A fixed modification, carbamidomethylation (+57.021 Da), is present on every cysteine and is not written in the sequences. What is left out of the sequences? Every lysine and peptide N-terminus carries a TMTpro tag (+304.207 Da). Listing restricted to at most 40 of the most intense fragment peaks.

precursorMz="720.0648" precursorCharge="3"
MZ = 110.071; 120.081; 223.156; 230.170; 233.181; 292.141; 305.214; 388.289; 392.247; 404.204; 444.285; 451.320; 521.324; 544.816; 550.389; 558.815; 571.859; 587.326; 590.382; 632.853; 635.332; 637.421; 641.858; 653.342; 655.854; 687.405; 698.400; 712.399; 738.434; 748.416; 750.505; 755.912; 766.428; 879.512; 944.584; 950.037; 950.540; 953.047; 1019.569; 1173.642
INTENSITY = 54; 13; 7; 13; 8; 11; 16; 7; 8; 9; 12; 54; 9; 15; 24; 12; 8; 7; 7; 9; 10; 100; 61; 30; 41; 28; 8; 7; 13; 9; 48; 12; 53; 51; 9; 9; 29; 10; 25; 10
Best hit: SSSSLLAS(+79.97)PGHISVK [near certain]
Modified residues: phosphorylation on S8; Formula: C79[13C]14H159N20[15N]4O31P; Monoisotopic mass: 2157.1692 Da; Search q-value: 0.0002; Protein's organism: Homo sapiens; Neutral mass: 2157.173 Da; Order not shown by the fragments: none
Assigned peaks: 451.320 [y1]; 550.389 [y2]; 637.421 [y3]; 750.505 [y4]; 444.285 [y5^2]; 944.584 [y6]; 521.324 [y7^2]; 392.247 [b1]; 653.342 [b4]; 766.428 [b5]; 879.512 [b6]; 950.540 [b7]; 635.332 [b4-18]; 748.416 [b5-18]; 1019.569 [b8-98]; 1173.642 [b10-98]; 655.854 [b11-98^2]; 712.399 [b12-98^2]; 755.912 [b13-98^2]; 738.434 [a5]; 687.405 [precursor-98^3]; 292.141 [int. PGH]; 110.071 [imm(H)]; 305.214 [intact tag]

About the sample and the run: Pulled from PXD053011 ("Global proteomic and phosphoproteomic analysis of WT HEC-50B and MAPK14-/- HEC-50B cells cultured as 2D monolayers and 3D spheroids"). Species sampled: Homo sapiens. CSK lysis, reduction/alkylation, LysC/trypsin digestion, TMTpro 16plex labelling, pooling, high pH reversed-phase fractionation, Fe-NTA phosphopeptide enrichment; nanoLC on Aurora C18, 100 min gradient, Orbitrap Exploris 480 turboTMTpro, HCD. Sample conditions: strain: HEC-50B; material: cells; time: 12 days culture; extract: phosphopeptides (Fe-NTA enrichment); mixed conditions: wild type and MAPK14 knockout, 2D monolayer and 3D spheroid; fraction: 1. The protease here was trypsin. Which instrument and fragmentation? Orbitrap Exploris 480 and HCD.